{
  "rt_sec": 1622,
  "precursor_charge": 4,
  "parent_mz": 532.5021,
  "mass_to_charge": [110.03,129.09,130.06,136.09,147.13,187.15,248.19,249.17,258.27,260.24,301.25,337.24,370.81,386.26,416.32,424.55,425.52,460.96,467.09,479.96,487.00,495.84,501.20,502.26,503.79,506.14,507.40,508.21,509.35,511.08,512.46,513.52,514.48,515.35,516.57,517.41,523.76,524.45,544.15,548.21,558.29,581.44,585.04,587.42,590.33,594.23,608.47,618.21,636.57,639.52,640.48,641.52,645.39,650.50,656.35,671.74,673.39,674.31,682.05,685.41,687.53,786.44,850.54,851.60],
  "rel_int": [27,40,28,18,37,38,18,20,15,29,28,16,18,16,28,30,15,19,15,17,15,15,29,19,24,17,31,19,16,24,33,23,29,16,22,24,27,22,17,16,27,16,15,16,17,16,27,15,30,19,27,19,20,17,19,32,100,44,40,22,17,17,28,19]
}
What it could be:
#1 TREGNDLYHEM[+15.9949]M[+15.9949]TTGVIK (0.99)
Mods: oxidation on M11 and oxidation on M12 | Formula: C88H143N25O32S2 | Theoretical neutral mass: 2125.9772 Da | Mass error: +1.0 ppm | Explained intensity: 36% | Precursor neutral mass: 2125.979 Da | Stretches of unproven order: T1-R2, E3-N5, Y8-E10, M12-T13, G15-V16
Fragment annotation:
  673.39 b6
  674.31 b6 isotope
  682.05 b11 2+
  129.09 y1-H2O
  147.13 y1
  512.46 y9-H2O 2+
  671.74 y11 2+
  260.24 y2
  416.32 y4
  110.03 imm. H
  558.29 b5
  608.47 b10 2+
  517.41 y5
  136.09 imm. Y
  786.44 b7
  337.24 b6 2+
  258.27 b2

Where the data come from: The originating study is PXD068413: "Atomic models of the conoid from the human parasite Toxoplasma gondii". Origin (species): Toxoplasma gondii. Protease: trypsin. Instrument = Orbitrap Eclipse. MS2 resolution: low (0.5 m/z tolerance).